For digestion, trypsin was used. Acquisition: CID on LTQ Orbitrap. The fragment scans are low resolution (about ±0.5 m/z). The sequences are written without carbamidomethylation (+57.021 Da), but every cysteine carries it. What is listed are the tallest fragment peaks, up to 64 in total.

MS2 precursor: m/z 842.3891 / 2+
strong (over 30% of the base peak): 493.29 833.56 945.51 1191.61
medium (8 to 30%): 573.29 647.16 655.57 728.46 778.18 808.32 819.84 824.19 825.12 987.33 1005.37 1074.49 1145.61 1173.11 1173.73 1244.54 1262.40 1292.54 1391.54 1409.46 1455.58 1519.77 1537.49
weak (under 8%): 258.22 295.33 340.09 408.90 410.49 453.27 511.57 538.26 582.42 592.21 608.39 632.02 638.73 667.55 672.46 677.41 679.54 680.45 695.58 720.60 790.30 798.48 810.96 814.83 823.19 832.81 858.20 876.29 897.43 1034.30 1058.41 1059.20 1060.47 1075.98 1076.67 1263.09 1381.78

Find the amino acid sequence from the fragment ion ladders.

Charge 2+ and m/z 842.3891 put the neutral mass of the precursor at 1682.764 Da.

Start at 19.018 (water plus a proton) and follow the y series from the C-terminus:
y(n) 493.29: +474.27 = residues left unassigned
y(n) 608.39: +115.10 = D
y(n) 808.32: +199.93 = a gap that could be A + E, or L/I + S, or T + V
y(n) 945.51: +137.19 = H
y(n) 1074.49: +128.98 = E
y(n) 1145.61: +71.12 = A
y(n) 1292.54: +146.93 = F
y(n) 1455.58: +163.04 = Y
Gap from the last y ion to MH+: 228.19 = a gap that could be D + L/I, or E + V, or M + P, or N + N

Take a proton (1.007) as the start and read the b series from the N-terminus:
b(n) 876.29: +875.28 = residues left unassigned
b(n) 1005.37: +129.08 = E
b(n) 1191.61: +186.24 = a gap that could be W, or A + D, or E + G, or S + V
b(n) 1262.40: +70.79 = A
b(n) 1409.46: +147.06 = F
b(n) 1537.49: +128.03 = K/Q
Difference between MH+ less water and the last b ion: 128.27 = K/Q

The complement of y 608.39 lies 71.02 from b 1005.37: A

These singly charged ions give only part of the sequence: [228.19]YFAEHEADAF(K/Q)(K/Q).

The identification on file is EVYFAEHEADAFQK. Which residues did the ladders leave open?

Gap 228.19 -> EV (228.111)
The peptide's calculated mass is 1682.758 Da.

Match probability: 99%
Interpreted peaks: 833.56: parent-H2O++, 1191.61: b10, 945.51: y8, 493.29: y4, 1292.54: y11, 808.32: y7, 728.46: y12++, 1145.61: y10, 1074.49: y9, 647.16: y11++, 1262.40: b11, 1519.77: b13-H2O, 1409.46: b12, 1391.54: b12-H2O, 1455.58: y12, 778.18: y13++, 987.33: b8-H2O, 1537.49: b13, 1244.54: b11-H2O, 1005.37: b8, 573.29: y10++, 592.21: b5-H2O, 608.39: y5, 876.29: b7, 858.20: b7-H2O, 258.22: y2-NH3, 1058.41: b9-H2O, 790.30: y7-H2O, 582.42: a5